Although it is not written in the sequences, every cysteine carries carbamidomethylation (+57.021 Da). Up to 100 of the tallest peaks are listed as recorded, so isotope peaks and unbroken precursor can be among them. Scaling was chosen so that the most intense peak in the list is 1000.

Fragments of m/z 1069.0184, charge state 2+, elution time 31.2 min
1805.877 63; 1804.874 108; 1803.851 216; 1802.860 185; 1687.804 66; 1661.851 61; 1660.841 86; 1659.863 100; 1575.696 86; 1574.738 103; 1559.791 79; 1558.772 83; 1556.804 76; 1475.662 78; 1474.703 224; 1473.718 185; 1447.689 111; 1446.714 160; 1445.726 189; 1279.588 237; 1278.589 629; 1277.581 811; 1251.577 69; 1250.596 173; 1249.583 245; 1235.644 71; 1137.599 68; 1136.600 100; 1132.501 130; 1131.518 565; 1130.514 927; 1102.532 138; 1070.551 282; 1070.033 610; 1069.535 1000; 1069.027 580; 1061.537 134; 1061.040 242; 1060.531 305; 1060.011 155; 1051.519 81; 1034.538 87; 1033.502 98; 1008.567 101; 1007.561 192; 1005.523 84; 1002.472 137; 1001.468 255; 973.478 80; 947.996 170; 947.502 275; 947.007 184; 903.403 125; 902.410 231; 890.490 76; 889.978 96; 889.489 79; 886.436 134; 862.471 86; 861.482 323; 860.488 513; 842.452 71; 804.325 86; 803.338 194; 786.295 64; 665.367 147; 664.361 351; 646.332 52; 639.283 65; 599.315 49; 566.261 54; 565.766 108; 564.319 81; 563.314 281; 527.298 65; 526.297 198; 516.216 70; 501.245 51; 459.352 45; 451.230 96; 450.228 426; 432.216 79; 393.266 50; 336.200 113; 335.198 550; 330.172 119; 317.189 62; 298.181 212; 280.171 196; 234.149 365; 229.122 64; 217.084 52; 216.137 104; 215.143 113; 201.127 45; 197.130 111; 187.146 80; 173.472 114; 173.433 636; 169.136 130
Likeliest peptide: (ac)-SDDRTGEVVEFPVTLDTSK (weak, 55%)
Observed mass: 2136.022 Da
Peak assignments:
169.136: internal PV-CO
187.146: internal TL-CO
197.130: internal PV
201.127: internal VT
215.143: internal TL
216.137: y2-H2O
217.084: a2
229.122: internal EV
234.149: y2
280.171: internal PVT-H2O
298.181: internal PVT
317.189: y3-H2O
330.172: internal TLD
335.198: y3
336.200: y3 isotope
432.216: y4-H2O
450.228: y4
451.230: y4 isotope
501.245: b9^2
516.216: b4
526.297: internal PVTLD
527.298: internal PVTLD isotope
563.314: y5
564.319: y5 isotope
565.766: b10^2
639.283: b11^2
664.361: y6
665.367: y6 isotope
786.295: b7-NH3
803.338: b7
860.488: y8
889.489: y16^2
902.410: b8
947.007: y17^2
947.502: y17^2 isotope
947.996: y17^2 2nd isotope
973.478: a9
1001.468: b9
1002.472: b9 isotope
1007.561: y9
1008.567: y9 isotope
1060.011: precursor-H2O^2
1060.531: precursor-NH3^2
1061.040: precursor-NH3^2 isotope
1061.537: precursor-NH3^2 2nd isotope
1069.027: precursor^2
1069.535: precursor^2 isotope
1070.033: precursor^2 2nd isotope
1130.514: b10
1131.518: b10 isotope
1136.600: y10
1137.599: y10 isotope
1249.583: a11
1250.596: a11 isotope
1277.581: b11
1278.589: b11 isotope
1279.588: b11 2nd isotope
1473.718: b13
1574.738: b14
1802.860: b16
1803.851: b16 isotope

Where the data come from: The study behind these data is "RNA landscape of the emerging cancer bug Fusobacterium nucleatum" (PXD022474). This sample is of Fusobacterium nucleatum subsp. nucleatum ATCC 23726 origin. Recorded for this sample: strain: ATCC 23726. Proteins were subjected to digestion with trypsin. Instrument: Orbitrap Fusion (fragmentation by HCD).